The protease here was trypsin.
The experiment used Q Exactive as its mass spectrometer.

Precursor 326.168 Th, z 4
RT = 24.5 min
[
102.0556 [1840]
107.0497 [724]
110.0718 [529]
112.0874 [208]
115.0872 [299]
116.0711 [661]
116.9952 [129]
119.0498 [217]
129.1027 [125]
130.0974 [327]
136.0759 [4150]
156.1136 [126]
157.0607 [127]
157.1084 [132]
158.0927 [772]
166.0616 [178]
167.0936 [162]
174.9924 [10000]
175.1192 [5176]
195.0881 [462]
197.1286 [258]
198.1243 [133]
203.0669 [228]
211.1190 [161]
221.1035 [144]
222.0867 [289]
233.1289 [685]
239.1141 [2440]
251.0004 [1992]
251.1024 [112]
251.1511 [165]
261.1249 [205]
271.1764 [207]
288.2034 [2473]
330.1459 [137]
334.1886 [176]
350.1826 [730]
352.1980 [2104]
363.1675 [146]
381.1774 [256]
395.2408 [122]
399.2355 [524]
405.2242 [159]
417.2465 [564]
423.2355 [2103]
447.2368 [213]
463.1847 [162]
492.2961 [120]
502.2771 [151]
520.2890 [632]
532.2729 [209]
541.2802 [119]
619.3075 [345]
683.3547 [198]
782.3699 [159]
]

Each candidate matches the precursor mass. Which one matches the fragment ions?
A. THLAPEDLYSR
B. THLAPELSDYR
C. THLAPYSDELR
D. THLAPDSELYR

THLAPYSDELR (C).

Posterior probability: 0.99
Assignments:
* 102.06 = imm(E)
* 110.07 = imm(H)
* 112.09 = imm(R-NH3)
* 136.08 = imm(Y)
* 157.11 = y1-H2O
* 158.09 = y1-NH3
* 175.12 = y1
* 203.07 = int SD
* 211.12 = a2
* 221.10 = b2-H2O
* 233.13 = int PY-CO
* 239.11 = b2
* 251.10 = int YS
* 251.15 = int HL
* 261.12 = int PY
* 271.18 = y2-NH3
* 288.20 = y2
* 334.19 = b3-H2O
* 352.20 = b3
* 395.24 = a4
* 399.24 = y3-H2O
* 405.22 = b4-H2O
* 417.25 = y3
* 423.24 = b4
* 463.18 = int PYSD
* 492.30 = a5
* 502.28 = b5-H2O
* 520.29 = b5
* 532.27 = y4
* 619.31 = y5
* 683.35 = b6
* 782.37 = y6